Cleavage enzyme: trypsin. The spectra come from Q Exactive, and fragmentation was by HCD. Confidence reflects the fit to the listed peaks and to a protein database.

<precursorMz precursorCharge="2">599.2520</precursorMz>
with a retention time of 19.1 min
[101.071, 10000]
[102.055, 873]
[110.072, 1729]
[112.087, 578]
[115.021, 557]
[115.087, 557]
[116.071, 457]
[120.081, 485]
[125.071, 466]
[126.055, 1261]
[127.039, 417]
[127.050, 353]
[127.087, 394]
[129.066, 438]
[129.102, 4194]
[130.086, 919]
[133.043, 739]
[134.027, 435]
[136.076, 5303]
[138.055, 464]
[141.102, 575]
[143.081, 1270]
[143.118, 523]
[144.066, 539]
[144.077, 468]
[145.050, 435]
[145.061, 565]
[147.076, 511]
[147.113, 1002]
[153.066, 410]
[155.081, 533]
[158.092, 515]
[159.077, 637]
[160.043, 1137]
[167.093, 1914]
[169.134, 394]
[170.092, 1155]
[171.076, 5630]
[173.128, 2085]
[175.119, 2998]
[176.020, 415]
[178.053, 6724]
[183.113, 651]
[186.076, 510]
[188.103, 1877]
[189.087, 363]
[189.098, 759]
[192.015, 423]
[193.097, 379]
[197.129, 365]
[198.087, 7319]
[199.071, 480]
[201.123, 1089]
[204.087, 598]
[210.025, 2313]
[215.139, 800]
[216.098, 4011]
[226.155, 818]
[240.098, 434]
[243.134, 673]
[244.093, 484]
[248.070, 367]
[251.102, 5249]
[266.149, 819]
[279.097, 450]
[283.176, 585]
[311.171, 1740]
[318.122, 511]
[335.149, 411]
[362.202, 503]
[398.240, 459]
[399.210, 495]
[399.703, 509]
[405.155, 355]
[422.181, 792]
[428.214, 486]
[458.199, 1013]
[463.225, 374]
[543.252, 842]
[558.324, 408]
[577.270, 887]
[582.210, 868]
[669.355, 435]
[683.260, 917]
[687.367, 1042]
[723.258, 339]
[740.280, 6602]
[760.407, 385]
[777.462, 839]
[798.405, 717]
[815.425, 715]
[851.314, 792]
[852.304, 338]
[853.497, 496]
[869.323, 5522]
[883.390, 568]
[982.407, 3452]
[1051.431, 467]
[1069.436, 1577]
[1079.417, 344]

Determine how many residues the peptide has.
Peptide length = 10 residues.

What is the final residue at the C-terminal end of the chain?
Arginine, written R.

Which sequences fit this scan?
- [Carbamidomethyl]-ASLEGTC[Carbamidomethyl]SC[Carbamidomethyl]R [good, 85%]
- something unlisted [speculative, 15%]

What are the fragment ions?
- y1 +R, 175.119
- y2 +C[Carbamidomethyl], 335.149
- y3 +S, 422.181
- y4 +C[Carbamidomethyl], 582.210
- y5 +T, 683.260
- y6 +G, 740.280
- y7 +E, 869.323
- y8 +L, 982.407
- y9 +S, 1069.436
- b1 +[Carbamidomethyl]-A, 129.066
- b2 +S, 216.098
- y1-NH3, 158.092
- y2-NH3, 318.122
- y3-NH3, 405.155
- y6-NH3, 723.258
- y7-H2O, 851.314
- y7-NH3, 852.304
- y9-H2O, 1051.431
- b2-H2O, 198.087
- b3-H2O, 311.171
- a1, 101.071
- a2, 188.103
- internal GT, 159.077
- internal SL-CO, 173.128
- internal SL-H2O, 183.113
- internal SL, 201.123
- internal LE-CO, 215.139
- internal LE, 243.134
- internal C[Carbamidomethyl]S, 248.070
- imm(E), 102.055
- imm(R-NH3), 112.087
- imm(C(cam)), 133.043

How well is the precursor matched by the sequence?
Computed m/z 599.2530, giving -1.6 ppm error.

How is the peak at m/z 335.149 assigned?
The annotation at m/z 335.149 is y2, which stands for the last 2 residues (CR), charge 1+.

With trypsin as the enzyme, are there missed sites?
None.